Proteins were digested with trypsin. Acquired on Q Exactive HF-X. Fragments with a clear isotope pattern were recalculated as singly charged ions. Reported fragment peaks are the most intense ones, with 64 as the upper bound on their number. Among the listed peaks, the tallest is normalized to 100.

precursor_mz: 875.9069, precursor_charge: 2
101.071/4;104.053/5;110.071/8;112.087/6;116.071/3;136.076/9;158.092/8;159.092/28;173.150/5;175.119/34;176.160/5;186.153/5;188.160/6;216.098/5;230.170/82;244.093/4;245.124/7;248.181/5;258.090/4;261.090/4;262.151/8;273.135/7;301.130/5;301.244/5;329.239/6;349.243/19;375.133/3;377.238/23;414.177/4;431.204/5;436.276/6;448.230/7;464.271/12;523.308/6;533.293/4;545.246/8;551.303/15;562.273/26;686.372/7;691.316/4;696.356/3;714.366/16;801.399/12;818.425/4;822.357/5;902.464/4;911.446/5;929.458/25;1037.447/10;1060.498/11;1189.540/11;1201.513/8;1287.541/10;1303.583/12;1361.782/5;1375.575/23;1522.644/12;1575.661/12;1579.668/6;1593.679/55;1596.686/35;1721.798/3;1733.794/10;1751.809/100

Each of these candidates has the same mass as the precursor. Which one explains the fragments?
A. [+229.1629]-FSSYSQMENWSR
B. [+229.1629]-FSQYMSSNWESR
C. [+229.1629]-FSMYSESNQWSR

Answer: A, [+229.1629]-FSSYSQMENWSR.

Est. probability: 0.99
Peaks accounted for: 101.07 = Q immonium | 104.05 = M immonium | 112.09 = R-17 immonium | 136.08 = Y immonium | 158.09 = y1-17 | 159.09 = W immonium | 175.12 = y1 | 216.10 = internal SQ | 230.17 = whole tag | 244.09 = internal EN | 245.12 = y2-17 | 261.09 = internal ME | 262.15 = y2 | 273.14 = internal NW-28 | 301.13 = internal NW | 349.24 = a1 | 375.13 = internal MEN | 377.24 = b1 | 431.20 = y3-17 | 436.28 = a2 | 448.23 = y3 | 464.27 = b2 | 523.31 = a3 | 533.29 = b3-18 | 545.25 = y4-17 | 551.30 = b3 | 562.27 = y4 | 686.37 = a4 | 691.32 = y5 | 696.36 = b4-18 | 714.37 = b4 | 801.40 = b5 | 822.36 = y6 | 911.45 = b6-18 | 929.46 = b6 | 1037.45 = y8 | 1060.50 = b7 | 1189.54 = b8 | 1287.54 = y10 | 1303.58 = b9